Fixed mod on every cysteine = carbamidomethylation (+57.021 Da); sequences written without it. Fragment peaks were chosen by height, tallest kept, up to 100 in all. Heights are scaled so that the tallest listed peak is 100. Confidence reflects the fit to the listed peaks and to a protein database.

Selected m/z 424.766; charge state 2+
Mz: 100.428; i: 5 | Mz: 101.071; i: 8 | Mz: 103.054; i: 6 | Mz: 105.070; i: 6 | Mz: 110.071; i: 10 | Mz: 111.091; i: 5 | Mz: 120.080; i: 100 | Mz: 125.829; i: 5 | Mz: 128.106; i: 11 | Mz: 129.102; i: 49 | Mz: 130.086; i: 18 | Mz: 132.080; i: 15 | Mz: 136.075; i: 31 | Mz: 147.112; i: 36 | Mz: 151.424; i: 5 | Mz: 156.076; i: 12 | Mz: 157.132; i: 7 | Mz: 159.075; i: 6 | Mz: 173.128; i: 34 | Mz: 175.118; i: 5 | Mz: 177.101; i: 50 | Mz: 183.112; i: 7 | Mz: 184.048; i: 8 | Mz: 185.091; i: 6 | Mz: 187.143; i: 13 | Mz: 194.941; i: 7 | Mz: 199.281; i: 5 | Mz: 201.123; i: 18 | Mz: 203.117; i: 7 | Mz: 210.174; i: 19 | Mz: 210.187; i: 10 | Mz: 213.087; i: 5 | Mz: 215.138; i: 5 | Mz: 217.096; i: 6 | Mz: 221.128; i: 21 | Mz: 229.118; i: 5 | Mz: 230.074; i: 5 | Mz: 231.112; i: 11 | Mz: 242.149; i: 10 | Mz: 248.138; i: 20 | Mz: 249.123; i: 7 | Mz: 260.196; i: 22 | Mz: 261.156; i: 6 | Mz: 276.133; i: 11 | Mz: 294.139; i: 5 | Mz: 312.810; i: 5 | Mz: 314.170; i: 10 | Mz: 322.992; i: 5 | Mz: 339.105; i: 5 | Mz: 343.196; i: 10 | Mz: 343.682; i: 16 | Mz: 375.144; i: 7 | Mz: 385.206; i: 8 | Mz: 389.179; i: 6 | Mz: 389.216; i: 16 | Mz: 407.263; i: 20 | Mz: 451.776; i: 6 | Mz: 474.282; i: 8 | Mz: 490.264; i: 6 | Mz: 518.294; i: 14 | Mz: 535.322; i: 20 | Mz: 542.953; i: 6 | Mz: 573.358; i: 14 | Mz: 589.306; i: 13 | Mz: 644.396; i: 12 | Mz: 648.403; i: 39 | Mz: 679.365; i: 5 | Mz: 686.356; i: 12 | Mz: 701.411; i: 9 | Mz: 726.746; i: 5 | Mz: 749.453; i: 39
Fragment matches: y1 147.112 | y2 260.196 | y3 407.263 | y4 535.322 | y5 648.403 | y6 749.453 | b2 201.123 | y1-18 129.102 | y1-17 130.086 | y4-17 518.294 | b2-18 183.112 | a2 173.128 | internal-TIQ 343.196 | internal-IQF 389.216 | internal-TIQF 490.264 | imm(Q) 101.071 | imm(F) 120.080
Possible sequences:
1. VTIQFLK 99%
Monoisotopic mass: 847.5167 Da; Bond coverage: 6 of 6; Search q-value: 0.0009; Measured neutral mass: 847.517 Da

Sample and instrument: The sample is from Actinia fragacea. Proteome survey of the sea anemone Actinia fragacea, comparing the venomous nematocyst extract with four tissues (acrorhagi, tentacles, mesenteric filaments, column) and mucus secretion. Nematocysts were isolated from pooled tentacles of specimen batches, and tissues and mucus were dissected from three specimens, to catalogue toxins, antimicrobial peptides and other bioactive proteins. The protein sample was treated with trypsin for digestion. The instrument used was Q Exactive HF.